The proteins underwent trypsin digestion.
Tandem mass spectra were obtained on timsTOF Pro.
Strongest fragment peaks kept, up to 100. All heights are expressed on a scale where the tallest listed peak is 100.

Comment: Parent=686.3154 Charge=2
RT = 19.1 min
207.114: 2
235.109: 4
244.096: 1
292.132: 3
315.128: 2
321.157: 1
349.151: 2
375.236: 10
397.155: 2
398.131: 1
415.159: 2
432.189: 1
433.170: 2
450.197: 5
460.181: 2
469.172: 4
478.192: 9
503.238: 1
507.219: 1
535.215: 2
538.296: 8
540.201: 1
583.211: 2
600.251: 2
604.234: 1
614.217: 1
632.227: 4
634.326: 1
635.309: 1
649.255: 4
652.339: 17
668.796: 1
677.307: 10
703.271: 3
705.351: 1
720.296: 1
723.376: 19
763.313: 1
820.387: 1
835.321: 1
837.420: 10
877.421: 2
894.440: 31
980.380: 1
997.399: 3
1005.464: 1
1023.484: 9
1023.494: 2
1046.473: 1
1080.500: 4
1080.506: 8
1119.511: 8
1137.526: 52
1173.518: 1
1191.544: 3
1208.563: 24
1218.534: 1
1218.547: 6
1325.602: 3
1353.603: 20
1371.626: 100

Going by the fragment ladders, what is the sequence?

Taking the precursor at m/z 686.3154 with its charge of 2+, we get a neutral mass of 1370.616 Da.

In the y series, reading runs from the C-terminus and begins at water plus a proton (19.018):
y(n) 375.236: +356.218 = an unresolved gap
y(n) 538.296: +163.060 = Y
y(n) 652.339: +114.043 = N
y(n) 723.376: +71.037 = A
y(n) 837.420: +114.044 = N
y(n) 894.440: +57.020 = G
y(n) 1023.484: +129.044 = E
y(n) 1080.506: +57.022 = G
y(n) 1137.526: +57.020 = G
y(n) 1208.563: +71.037 = A
Delta mass, final y ion to intact peptide (MH+): 163.06 = Y

The b ions, taken from the N-terminus, build up from a proton (1.007):
b2 235.109: +234.102 = a gap that may be A + Y, or F + S, or H + P (this step gives no order)
b3 292.132: +57.023 = G
b4 349.151: +57.019 = G
b5 478.192: +129.041 = E
b6 535.215: +57.023 = G
b7 649.255: +114.040 = N
b8 720.296: +71.041 = A
b10 997.399: +277.103 = a gap that may be N + Y (this step gives no order)
MH+ less water exceeds the last b ion by 356.21, corresponding to an unresolved gap

Together the steps give YAGGEGNANY(356.218 Da), with each open stretch written as its mass.

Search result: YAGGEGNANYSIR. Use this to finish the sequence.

SIR accounts for the 356.218 gap (calc. 356.217).
Peptide mass: 1370.621 Da (calculated).

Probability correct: 0.99
Fragment assignments:
precursor: 1371.626
y11: 1137.526
y8: 894.440
y12: 1208.563
y6: 723.376
y5: 652.339
y3: 375.236
y7: 837.420
precursor-H2O 2+: 677.307
y9: 1023.484
b5: 478.192
y4: 538.296
y11-H2O: 1119.511
y10: 1080.506
a5: 450.197
b2: 235.109
b7-NH3: 632.227
b7: 649.255
y12-NH3: 1191.544
b3: 292.132
b10: 997.399
b8-NH3: 703.271
a2: 207.114
int AGGE: 315.128
b4: 349.151
y8-NH3: 877.421
b6: 535.215
b5-H2O: 460.181
b8: 720.296
a6: 507.219
a4: 321.157
y5-H2O: 634.326
b10-NH3: 980.380
y9-H2O: 1005.464
y5-NH3: 635.309
y9-H2O 2+: 503.238
y7-NH3: 820.387